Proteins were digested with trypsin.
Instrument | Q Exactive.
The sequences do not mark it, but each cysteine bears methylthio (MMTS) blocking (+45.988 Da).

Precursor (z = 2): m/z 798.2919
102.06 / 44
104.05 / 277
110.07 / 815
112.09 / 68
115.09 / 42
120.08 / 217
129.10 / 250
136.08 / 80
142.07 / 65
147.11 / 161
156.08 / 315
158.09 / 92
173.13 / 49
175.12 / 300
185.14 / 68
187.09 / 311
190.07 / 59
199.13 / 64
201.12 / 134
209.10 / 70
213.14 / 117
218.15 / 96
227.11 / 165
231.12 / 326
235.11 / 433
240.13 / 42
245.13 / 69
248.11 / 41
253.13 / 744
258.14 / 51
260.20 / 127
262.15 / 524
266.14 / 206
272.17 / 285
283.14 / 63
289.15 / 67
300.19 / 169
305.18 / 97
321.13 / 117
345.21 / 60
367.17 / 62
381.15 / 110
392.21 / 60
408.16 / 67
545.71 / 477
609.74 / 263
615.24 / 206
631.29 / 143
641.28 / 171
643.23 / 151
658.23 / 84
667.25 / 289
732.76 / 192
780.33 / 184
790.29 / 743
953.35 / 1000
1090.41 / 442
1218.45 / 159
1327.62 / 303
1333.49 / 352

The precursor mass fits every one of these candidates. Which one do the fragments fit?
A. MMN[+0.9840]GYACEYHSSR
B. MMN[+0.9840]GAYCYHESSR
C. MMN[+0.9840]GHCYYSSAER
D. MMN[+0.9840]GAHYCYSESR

Option D. Matched b and y ions by option: 7 for A, 9 for B, 6 for C and 13 for D.

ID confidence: 0.99
Marked peaks: 175.12 -> y1, 262.15 -> y2, 641.28 -> y5, 790.29 -> y6, 953.35 -> y7, 1090.41 -> y8, 545.71 -> y8(2+), 1218.45 -> y10, 609.74 -> y10(2+), 1333.49 -> y11, 667.25 -> y11(2+), 732.76 -> y12(2+), 643.23 -> b6, 158.09 -> y1-NH3, 245.13 -> y2-NH3, 658.23 -> y11-H2O(2+), 615.24 -> a6, 209.10 -> internal AH, 381.15 -> internal N[+0.9840]GAH, 102.06 -> immonium E, 104.05 -> immonium M, 110.07 -> immonium H, 112.09 -> immonium R-NH3, 136.08 -> immonium Y